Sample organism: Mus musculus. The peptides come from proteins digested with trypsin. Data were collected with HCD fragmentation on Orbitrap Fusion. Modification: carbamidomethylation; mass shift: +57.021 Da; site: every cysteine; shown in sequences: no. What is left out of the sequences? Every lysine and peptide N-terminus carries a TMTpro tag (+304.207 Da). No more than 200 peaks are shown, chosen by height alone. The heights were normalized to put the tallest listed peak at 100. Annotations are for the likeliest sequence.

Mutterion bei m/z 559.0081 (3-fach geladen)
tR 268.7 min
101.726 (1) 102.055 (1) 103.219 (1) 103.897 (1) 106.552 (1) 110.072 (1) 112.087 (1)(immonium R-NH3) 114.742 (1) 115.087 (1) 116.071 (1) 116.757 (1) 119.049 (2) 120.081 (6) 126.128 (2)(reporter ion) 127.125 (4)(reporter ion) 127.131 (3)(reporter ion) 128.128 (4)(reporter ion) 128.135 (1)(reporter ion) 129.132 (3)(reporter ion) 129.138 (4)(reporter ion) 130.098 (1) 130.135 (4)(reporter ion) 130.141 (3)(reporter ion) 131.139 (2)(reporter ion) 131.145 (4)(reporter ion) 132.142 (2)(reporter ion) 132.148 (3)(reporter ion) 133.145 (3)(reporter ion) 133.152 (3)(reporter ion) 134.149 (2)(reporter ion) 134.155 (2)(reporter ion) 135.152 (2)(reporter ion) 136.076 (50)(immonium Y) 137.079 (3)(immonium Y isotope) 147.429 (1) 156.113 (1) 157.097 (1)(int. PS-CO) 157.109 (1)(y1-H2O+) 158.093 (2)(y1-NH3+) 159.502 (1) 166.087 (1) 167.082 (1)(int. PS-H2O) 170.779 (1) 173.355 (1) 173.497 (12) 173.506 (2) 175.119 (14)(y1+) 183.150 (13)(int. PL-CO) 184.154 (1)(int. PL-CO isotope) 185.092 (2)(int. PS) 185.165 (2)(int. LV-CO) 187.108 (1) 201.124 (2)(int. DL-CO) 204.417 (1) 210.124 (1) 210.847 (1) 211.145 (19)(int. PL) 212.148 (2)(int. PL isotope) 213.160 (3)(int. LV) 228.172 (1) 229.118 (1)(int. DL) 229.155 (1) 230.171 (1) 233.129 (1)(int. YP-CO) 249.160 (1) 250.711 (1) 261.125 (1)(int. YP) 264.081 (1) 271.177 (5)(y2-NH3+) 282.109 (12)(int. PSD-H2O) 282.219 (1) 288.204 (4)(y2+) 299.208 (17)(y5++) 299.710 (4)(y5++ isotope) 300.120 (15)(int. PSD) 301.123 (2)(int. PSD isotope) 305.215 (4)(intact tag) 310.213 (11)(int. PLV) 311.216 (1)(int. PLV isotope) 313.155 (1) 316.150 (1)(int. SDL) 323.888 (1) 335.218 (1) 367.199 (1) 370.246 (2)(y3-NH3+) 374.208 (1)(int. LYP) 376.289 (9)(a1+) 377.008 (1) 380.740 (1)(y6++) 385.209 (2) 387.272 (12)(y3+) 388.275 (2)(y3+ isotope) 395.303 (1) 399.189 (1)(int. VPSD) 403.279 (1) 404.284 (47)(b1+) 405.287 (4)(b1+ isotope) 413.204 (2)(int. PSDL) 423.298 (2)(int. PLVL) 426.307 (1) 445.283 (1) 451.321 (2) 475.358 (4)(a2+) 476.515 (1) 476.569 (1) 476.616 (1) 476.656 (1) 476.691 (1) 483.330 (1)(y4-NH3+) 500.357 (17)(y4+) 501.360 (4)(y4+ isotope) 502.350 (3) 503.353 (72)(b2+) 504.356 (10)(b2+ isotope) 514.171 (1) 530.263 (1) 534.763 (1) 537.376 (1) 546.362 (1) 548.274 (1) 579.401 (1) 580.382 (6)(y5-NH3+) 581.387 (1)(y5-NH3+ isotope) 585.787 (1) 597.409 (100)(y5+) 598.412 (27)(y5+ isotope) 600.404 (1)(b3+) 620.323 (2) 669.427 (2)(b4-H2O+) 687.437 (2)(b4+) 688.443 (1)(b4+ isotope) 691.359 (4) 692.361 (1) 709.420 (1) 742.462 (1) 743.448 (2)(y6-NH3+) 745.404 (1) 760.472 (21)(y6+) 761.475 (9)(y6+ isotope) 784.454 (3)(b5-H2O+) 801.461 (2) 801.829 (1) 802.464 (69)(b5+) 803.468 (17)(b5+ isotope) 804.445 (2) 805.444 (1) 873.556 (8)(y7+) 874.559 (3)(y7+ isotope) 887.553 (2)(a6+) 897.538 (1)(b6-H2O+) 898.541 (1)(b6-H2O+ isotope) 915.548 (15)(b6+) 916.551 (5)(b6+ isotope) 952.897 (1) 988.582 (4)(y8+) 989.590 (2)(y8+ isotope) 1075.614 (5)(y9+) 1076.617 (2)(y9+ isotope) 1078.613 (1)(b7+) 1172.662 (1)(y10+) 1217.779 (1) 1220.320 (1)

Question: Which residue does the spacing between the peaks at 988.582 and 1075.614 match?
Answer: A difference of 87.032 is observed; it matches serine (S), residue mass 87.032.

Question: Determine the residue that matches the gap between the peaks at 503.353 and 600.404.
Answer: A residue mass of 97.053, that of proline (P), matches the observed gap of 97.051.

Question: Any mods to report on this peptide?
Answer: No modification to report.

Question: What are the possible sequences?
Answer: VVPSDLYPLVLR (99%)

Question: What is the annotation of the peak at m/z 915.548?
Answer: Peak at m/z 915.548, assigned b6+: the first 6 residues (VVPSDL), charge 1+.

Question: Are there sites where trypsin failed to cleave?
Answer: Zero.

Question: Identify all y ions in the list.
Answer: y1, y2, y3, y4, y5, y6, y7, y8, y9 and y10.